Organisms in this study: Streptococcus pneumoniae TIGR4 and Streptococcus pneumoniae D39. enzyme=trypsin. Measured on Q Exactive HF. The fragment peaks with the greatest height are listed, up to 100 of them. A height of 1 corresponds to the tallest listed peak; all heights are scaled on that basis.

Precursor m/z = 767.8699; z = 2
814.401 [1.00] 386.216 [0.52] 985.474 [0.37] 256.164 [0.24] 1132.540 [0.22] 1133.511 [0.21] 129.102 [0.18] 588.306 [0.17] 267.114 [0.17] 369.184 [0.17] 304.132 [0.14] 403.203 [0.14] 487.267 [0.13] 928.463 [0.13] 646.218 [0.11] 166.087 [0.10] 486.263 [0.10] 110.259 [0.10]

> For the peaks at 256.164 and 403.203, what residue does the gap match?
The gap comes to 147.039. The residue that fits is methionine (M) with oxidation, residue mass 147.035.

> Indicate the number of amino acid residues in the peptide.
15 residues.

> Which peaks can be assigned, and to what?
- 386.216: y4
- 487.267: y5 +T
- 588.306: y6 +T
- 814.401: y8 +PE
- 928.463: y9 +N
- 985.474: y10 +G
- 1132.540: y11 +F
- 256.164: b3 +VGV
- 403.203: b4 +M(ox)
- 369.184: y4-NH3
- 129.102: a2
- 304.132: internal GVM(ox)

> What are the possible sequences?
VGVM(ox)FGNPETTPGGR (prob. 99%)

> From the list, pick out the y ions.
y4, y5, y6, y8, y9, y10 and y11.

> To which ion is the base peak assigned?
m/z: 814.401 | Ion: y8 | Description: the last 8 residues (PETTPGGR), charge 1+

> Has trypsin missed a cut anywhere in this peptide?
No, none.

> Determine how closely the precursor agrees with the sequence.
The m/z calculates to 767.8696, so the error is +0.4 ppm.